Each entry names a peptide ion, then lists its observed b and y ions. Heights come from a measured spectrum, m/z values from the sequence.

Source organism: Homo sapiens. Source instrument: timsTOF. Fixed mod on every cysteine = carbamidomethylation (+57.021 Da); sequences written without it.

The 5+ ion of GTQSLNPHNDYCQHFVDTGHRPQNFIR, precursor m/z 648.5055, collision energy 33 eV
435.271 43 y3
534.297 38 y8++
549.314 78 y4
601.294 49 b6
613.331 41 y10++
670.845 63 y11++
720.379 79 y12++
774.426 58 y6
793.913 6 y13++
862.442 56 y14++
1088.019 100 y17++
1145.532 42 y18++
1202.554 26 y19++

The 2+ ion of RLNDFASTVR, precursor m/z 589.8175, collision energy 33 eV
499.262 100 b4
533.304 39 y5
646.331 25 b5
680.373 73 y6
717.368 6 b6
795.400 27 y7
804.400 64 b7
905.448 42 b8
909.442 16 y8
1004.516 40 b9
1022.527 19 y9

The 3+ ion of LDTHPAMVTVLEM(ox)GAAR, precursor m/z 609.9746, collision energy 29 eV
374.215 52 y4
382.192 63 y7++
431.726 67 y8++
467.225 42 b4
483.739 34 b9++
521.250 57 y5
635.315 78 b6
650.293 96 y6
763.377 86 y7
766.355 100 b7
862.445 28 y8
865.424 47 b8
963.493 29 y9
966.471 79 b9
1065.540 28 b10
1178.624 92 b11
1307.666 70 b12

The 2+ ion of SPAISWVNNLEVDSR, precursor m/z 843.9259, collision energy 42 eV
256.129 100 b3
262.151 65 y2
369.213 79 b4
456.245 72 b5
476.246 69 y4
605.289 25 y5
642.325 40 b6
741.393 28 b7
832.416 9 y7
946.459 75 y8
1045.527 50 y9
1082.563 36 b10
1211.605 31 b11
1231.607 50 y10
1318.639 21 y11
1431.723 8 y12
1502.760 84 y13

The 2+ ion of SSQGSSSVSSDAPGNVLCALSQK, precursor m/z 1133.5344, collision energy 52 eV
362.203 40 y3
447.183 49 b5
475.287 47 y4
534.215 86 b6
546.325 44 y5
621.247 100 b7
706.355 98 y6
720.316 56 b8
807.348 41 b9
819.439 44 y7
918.508 38 y8
1009.407 26 b11
1080.444 66 b12
1186.625 26 y11
1560.714 49 b17